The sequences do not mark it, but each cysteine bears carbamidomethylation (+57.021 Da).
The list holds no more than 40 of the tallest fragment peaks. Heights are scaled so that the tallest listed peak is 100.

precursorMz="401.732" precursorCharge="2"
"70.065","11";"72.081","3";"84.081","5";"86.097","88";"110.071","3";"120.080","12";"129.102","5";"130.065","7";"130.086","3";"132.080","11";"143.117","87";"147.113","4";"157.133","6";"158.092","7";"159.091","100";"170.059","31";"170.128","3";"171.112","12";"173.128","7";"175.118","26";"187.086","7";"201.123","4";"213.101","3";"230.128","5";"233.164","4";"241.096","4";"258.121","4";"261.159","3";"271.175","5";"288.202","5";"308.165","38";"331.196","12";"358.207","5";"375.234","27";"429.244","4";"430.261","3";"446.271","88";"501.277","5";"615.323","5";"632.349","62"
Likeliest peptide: GLWASIR, 99%
PTMs: none; Chemical formula: C37H59N11O9; Backbone bonds with an ion: 5 of 6; Protein: CANX (MEDL_52461, A0A8S3U3S3); Taxon: Mytilus edulis; Precursor neutral mass: 801.449 Da; Order not shown by the fragments: G1-L2
Fragment matches: 86.097 imm. L/I, 143.117 a(2), 158.092 y(1)-NH3, 159.091 imm. W, 171.112 b(2), 173.128 internal-SI-CO, 175.118 y(1), 201.123 internal-SI, 230.128 internal-WA-CO, 258.121 internal-WA, 271.175 y(2)-NH3, 288.202 y(2), 308.165 y(5)-NH3^2, 358.207 y(3)-NH3, 375.234 y(3), 429.244 y(4)-NH3, 446.271 y(4), 615.323 y(5)-NH3, 632.349 y(5)

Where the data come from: Biological source: Mytilus edulis. Sample details: material: digestive gland mitochondria; extract: phosphoprotein enrichment; treatment: hypoxia-reoxygenation (10 min anoxia, 15 min reoxygenation). Digestion of the proteins employed trypsin. The peptides were measured on Q Exactive.